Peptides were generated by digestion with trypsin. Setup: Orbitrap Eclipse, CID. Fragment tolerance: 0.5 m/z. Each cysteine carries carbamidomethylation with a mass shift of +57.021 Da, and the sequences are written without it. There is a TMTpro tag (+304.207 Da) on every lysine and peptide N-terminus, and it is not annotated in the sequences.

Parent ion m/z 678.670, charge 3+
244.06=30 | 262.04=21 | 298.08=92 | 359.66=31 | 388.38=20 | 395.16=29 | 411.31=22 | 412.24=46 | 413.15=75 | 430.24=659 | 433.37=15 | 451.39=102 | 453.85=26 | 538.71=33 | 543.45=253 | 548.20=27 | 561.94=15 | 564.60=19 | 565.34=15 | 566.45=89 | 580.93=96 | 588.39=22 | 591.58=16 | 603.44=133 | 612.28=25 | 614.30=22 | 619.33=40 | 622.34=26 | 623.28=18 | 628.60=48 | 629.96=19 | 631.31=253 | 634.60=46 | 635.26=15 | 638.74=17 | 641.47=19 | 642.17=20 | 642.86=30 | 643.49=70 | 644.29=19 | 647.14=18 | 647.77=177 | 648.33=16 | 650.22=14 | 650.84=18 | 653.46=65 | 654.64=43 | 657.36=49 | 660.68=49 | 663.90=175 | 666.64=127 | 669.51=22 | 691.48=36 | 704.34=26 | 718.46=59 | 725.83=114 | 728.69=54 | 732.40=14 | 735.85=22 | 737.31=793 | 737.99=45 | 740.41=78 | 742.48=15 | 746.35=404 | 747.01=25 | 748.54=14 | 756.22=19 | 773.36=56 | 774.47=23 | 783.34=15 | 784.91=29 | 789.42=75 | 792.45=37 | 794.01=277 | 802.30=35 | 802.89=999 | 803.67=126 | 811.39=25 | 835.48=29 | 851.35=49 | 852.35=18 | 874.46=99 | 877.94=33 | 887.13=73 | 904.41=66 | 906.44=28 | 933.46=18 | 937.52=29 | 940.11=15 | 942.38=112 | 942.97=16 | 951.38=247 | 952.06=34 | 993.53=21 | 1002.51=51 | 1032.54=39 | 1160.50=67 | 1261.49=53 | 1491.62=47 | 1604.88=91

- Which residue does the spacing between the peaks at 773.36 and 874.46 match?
  Measured gap 101.10 versus residue mass 101.05: a match to threonine (T).

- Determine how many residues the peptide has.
  The peptide has 16 residues.

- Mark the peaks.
  244.06 -> y2-18; 262.04 -> y2; 412.24 -> y4-18; 430.24 -> y4; 543.45 -> y5; 580.93 -> b8^2; 619.33 -> b3; 622.34 -> b9-18^2; 631.31 -> b9^2; 718.46 -> b4; 737.31 -> b11-18^2; 746.35 -> b11^2; 773.36 -> y7; 774.47 -> y7 iso1; 789.42 -> b5; 794.01 -> b12-18^2; 802.89 -> b12^2; 874.46 -> y8; 877.94 -> b14-18^2; 887.13 -> b14^2; 904.41 -> b6; 942.38 -> b15-18^2; 951.38 -> b15^2; 1002.51 -> y9; 1032.54 -> b7; 1160.50 -> b8; 1491.62 -> b11; 1604.88 -> b12

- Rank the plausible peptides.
  QADVADQQTTELPAEN (confident, 99%)

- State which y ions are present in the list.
  y2, y4, y5, y7, y8 and y9.

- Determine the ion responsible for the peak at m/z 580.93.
  m/z: 580.93 | Ion: b8^2 | Description: the first 8 residues (QADVADQQ), charge 2+

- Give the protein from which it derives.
  Non-histone chromosomal protein HMG-14 (Hmgn1, P18608), residues 62 to 77.